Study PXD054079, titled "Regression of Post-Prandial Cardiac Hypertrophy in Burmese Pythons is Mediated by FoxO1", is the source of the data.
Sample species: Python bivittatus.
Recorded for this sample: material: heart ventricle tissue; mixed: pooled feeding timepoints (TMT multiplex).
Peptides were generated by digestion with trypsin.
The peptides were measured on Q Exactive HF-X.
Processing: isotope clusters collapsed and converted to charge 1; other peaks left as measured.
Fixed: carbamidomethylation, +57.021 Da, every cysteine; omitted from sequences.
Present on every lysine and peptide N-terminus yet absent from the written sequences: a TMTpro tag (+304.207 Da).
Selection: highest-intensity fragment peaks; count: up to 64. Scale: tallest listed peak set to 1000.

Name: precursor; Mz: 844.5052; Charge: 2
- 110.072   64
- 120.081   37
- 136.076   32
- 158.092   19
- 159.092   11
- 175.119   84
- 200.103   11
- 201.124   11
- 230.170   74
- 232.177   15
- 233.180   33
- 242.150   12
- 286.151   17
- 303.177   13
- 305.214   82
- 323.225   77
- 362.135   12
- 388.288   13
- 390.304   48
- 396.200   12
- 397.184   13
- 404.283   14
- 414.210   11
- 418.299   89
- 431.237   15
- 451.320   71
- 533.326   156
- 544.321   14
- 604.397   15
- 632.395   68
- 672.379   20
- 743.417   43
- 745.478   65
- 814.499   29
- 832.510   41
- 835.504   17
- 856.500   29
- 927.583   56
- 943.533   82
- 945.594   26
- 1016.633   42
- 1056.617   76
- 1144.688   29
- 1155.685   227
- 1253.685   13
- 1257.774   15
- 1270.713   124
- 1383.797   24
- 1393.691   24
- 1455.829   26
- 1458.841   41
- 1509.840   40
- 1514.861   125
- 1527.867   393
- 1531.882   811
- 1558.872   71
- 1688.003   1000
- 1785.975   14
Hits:
1. LDVLSLAQLQQR | 99%
Monoisotopic mass: 1686.9953 Da; Bond coverage: 11 of 11; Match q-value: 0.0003; Measured neutral mass: 1686.996 Da
Ion assignments: 175.12: y1, 303.18: y2, 431.24: y3, 544.32: y4, 672.38: y5, 743.42: y6, 856.50: y7, 943.53: y8, 1056.62: y9, 1155.69: y10, 1270.71: y11, 418.30: b1, 533.33: b2, 632.40: b3, 745.48: b4, 832.51: b5, 945.59: b6, 1016.63: b7, 1144.69: b8, 1257.77: b9, 158.09: y1-NH3, 286.15: y2-NH3, 414.21: y3-NH3, 1253.69: y11-NH3, 814.50: b5-H2O, 927.58: b6-H2O, 390.30: a1, 604.40: a3, 835.50: prec-H2O++, 1688.00: prec, 305.21: cleaved tag